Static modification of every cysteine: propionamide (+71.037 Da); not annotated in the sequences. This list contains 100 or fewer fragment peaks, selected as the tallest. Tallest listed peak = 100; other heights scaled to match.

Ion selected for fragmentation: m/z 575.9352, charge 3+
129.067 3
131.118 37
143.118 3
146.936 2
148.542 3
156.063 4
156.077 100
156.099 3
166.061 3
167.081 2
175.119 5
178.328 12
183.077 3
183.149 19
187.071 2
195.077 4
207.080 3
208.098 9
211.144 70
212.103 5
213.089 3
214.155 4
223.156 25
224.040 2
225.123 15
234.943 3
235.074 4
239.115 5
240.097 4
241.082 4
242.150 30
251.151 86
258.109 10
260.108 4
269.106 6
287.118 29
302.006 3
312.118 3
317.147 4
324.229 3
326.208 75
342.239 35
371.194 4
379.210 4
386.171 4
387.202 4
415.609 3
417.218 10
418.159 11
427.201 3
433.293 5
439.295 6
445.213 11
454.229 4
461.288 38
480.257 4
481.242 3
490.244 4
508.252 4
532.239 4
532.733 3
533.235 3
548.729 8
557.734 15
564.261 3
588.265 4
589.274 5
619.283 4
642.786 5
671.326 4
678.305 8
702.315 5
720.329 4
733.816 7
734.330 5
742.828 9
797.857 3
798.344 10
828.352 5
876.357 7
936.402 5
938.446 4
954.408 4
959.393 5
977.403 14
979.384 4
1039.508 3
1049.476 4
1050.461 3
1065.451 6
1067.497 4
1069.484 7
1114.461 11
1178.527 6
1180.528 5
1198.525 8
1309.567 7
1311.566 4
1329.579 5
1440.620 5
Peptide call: LQEAGIHTCNGLMMH - near certain
Calculated monoisotopic mass: 1724.7797 Da | Error: +2.4 ppm | Order taken from the database: L1-Q2, G5-I6, C9-N10, G11-L12
Marked peaks:
| m/z | ion |
|---|---|
| 156.077 | y1 |
| 287.118 | y2 |
| 418.159 | y3 |
| 588.265 | y5 |
| 876.357 | y7 |
| 977.403 | y8 |
| 1114.461 | y9 |
| 557.734 | y9^2+ |
| 642.786 | y11^2+ |
| 678.305 | y12^2+ |
| 742.828 | y13^2+ |
| 242.150 | b2 |
| 371.194 | b3 |
| 269.106 | y2-H2O |
| 959.393 | y8-H2O |
| 548.729 | y9-H2O^2+ |
| 733.816 | y13-H2O^2+ |
| 797.857 | y14-H2O^2+ |
| 798.344 | y14-NH3^2+ |
| 225.123 | b2-NH3 |
| 481.242 | b5-H2O |
| 1178.527 | b11-NH3 |
| 589.274 | b11-H2O^2+ |
| 214.155 | a2 |
| 240.097 | internal EAG-H2O |
| 258.109 | internal EAG |
| 379.210 | internal AGIH |
| 386.171 | internal QEAG |

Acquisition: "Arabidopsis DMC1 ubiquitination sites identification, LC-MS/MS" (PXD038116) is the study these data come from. In vitro ubiquitinated recombinant DMC1 reduced with DTT, alkylated with acrylamide, FASP trypsin digestion; nanoLC (EASY-nLC 1200, C18) on Orbitrap Fusion Lumos, data-dependent HCD MS/MS. Sample conditions: organism: Arabidopsis thaliana; material: recombinant DMC1 protein purified from Escherichia coli; treatment: in vitro ubiquitination assay. The digesting enzyme was trypsin. Acquisition instrument: Orbitrap Fusion Lumos.